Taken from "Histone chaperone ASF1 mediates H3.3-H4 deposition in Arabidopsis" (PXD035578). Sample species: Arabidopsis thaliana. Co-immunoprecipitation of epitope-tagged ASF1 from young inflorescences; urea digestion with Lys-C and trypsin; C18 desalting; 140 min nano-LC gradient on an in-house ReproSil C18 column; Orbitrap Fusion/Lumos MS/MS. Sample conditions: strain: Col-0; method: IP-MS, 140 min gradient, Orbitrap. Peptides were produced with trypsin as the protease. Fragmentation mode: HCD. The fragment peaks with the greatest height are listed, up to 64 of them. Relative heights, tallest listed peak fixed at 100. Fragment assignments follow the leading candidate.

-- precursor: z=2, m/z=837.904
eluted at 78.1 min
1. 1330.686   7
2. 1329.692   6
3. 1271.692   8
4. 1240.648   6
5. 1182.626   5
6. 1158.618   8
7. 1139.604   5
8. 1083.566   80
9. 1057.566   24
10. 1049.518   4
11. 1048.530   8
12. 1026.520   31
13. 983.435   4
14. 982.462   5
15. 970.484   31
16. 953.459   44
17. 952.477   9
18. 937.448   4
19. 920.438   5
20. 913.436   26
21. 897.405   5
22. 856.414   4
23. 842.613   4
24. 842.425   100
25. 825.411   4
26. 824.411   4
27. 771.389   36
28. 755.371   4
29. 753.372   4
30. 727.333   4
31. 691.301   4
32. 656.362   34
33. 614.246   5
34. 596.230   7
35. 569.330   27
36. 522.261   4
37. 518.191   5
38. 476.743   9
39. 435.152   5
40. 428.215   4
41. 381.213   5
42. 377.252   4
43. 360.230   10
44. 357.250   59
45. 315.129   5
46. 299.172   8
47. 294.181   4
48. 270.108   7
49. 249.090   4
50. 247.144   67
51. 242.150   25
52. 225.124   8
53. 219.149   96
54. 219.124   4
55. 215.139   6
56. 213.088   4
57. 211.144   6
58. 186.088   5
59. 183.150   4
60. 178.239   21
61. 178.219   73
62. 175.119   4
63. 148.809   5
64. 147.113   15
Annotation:
175.119	y(1) +R
755.371	y(7)
856.414	y(8) +T
913.436	y(9) +G
1026.520	y(10) +I
1139.604	y(11) +I
1240.648	y(12) +T
435.152	b(4)
920.438	b(9)
771.389	y(15)-H2O++
270.108	b(3)-H2O
518.191	b(5)-H2O
Sequence: DTAM[Oxidation]TIIGTTTFGSSR
Confidence: strong, 90%
Not ruled out: none
PTMs: oxidation on M4 | Molecular formula: C69H115N19O27S | Calculated mass: 1673.7931 Da | Observed mass: 1673.793 Da | Order taken from the database: D1-M4, T10-S15